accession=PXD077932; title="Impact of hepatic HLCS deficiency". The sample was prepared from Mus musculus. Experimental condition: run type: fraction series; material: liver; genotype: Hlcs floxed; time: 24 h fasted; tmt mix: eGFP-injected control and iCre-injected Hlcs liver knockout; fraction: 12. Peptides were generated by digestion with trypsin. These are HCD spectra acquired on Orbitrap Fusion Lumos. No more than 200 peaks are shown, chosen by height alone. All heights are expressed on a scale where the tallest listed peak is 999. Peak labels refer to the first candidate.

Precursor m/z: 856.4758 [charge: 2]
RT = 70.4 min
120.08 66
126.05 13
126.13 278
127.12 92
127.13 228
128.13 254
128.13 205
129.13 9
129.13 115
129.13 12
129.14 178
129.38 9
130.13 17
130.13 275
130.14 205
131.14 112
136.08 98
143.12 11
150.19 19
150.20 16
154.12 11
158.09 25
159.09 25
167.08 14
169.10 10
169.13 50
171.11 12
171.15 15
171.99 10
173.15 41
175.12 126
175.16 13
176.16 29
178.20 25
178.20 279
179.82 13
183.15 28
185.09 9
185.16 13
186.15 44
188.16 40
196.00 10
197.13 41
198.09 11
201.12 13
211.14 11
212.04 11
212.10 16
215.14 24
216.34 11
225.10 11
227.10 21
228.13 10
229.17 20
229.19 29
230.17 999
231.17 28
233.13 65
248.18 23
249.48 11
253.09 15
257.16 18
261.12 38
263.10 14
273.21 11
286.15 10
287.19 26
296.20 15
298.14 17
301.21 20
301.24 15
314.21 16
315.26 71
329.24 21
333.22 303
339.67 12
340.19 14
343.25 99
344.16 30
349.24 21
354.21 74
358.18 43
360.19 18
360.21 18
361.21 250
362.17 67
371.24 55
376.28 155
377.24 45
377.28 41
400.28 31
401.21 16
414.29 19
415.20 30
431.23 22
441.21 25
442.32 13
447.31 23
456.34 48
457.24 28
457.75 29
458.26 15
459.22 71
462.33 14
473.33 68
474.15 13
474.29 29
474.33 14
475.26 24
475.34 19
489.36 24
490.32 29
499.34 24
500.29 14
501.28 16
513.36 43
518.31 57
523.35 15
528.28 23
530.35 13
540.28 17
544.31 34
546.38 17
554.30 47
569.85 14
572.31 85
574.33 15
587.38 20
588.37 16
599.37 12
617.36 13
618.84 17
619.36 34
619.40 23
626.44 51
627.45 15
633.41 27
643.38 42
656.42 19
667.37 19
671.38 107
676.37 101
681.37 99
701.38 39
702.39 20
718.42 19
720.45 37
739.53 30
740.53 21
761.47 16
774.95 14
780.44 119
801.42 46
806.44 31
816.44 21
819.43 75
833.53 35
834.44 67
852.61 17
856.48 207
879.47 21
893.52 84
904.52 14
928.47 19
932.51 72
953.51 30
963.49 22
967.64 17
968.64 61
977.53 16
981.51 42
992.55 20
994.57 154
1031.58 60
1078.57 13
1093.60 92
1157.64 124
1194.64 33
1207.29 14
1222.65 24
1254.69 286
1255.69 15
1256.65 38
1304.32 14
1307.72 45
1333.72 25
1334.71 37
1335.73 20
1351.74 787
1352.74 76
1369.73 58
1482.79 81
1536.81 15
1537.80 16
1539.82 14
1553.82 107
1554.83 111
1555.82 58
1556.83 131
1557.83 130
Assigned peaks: 175.12: y1 +R; 371.24: y3 +PV; 518.31: y4 +F; 681.37: y5 +Y; 780.44: y6 +V; 893.52: y7 +I; 994.57: y8 +T; 1157.64: y9 +Y; 1254.69: y10 +P; 1351.74: y11 +P; 676.37: y11(2+); 361.21: b1 +[TMT6plex]-M; 458.26: b2 +P; 819.43: b5 +PYT; 932.51: b6 +I; 1031.58: b7 +V; 1194.64: b8 +Y; 158.09: y1-17; 257.16: y2-17; 354.21: y3-17; 501.28: y4-17; 618.84: y10-18(2+); 1333.72: y11-18; 1334.71: y11-17; 667.37: y11-18(2+); 801.42: b5-18; 333.22: a1; 904.52: a6; 856.48: parent(2+); 169.13: int. PV-28; 197.13: int. PV; 215.14: int. TI; 233.13: int. PY-28; 261.12: int. PY; 296.20: int. TIV-18; 314.21: int. TIV; 344.16: int. PYT-18; 358.18: int. PPY; 362.17: int. PYT; 459.22: int. PPYT; 475.26: int. PYTI; 572.31: int. PPYTI; 574.33: int. PYTIV; 671.38: int. PPYTIV; 120.08: immonium F; 136.08: immonium Y; 230.17: cleaved tag; 126.13: tag reporter; 127.12: tag reporter; 127.13: tag reporter; 128.13: tag reporter; 128.13: tag reporter; 129.13: tag reporter; 129.13: tag reporter; 129.13: tag reporter; 129.14: tag reporter; 130.13: tag reporter; 130.13: tag reporter; 130.14: tag reporter; 131.14: tag reporter; 231.17: cleaved tag isotope; 1255.69: y10 isotope; 1335.73: y11-17 isotope; 1352.74: y11 isotope
Plausible peptides:
  [TMT6plex]-MPPYTIVYFPVR - 99%
Formula: C81[13C]4H127N16[15N]O18S
Error: +0.0 ppm
Backbone bonds with an ion: 10 of 11
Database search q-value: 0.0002
Species: Mus musculus
Neutral mass: 1710.937 Da